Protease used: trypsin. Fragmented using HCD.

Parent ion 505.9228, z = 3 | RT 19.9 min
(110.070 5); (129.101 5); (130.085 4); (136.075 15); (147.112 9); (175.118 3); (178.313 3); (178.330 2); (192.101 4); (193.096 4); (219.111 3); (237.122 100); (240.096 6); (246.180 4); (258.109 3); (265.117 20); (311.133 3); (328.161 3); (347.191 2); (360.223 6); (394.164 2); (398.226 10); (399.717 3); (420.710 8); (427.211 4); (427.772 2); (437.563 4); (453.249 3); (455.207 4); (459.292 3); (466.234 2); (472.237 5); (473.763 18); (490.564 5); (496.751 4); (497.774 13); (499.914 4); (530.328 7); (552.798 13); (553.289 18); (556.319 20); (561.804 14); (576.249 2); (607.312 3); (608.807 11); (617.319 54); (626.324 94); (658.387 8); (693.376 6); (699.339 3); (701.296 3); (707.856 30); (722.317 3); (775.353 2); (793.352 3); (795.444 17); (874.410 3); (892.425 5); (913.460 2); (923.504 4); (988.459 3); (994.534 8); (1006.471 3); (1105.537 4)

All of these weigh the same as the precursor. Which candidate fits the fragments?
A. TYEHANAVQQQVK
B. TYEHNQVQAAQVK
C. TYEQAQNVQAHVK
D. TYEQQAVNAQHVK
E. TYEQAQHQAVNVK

(E)

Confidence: 0.99
Fragment annotation: y1+ +K 147.112 | y2+ +V 246.180 | y3+ +N 360.223 | y4+ +V 459.292 | y5+ +A 530.328 | y6+ +Q 658.387 | y7+ +H 795.444 | y7++ 398.226 | y8+ +Q 923.504 | y9+ +A 994.534 | y9++ 497.774 | y10++ +Q 561.804 | y11++ +E 626.324 | y12++ +Y 707.856 | y12+++ 472.237 | b2+ +TY 265.117 | b3+ +E 394.164 | y1-H2O+ 129.101 | y1-NH3+ 130.085 | y10-NH3++ 553.289 | y11-H2O++ 617.319 | y12-NH3++ 699.339 | a2+ 237.122 | precursor-H2O+++ 499.914 | internal EQ-H2O 240.096 | internal EQ 258.109 | internal QAQ 328.161 | H immonium 110.070 | Y immonium 136.075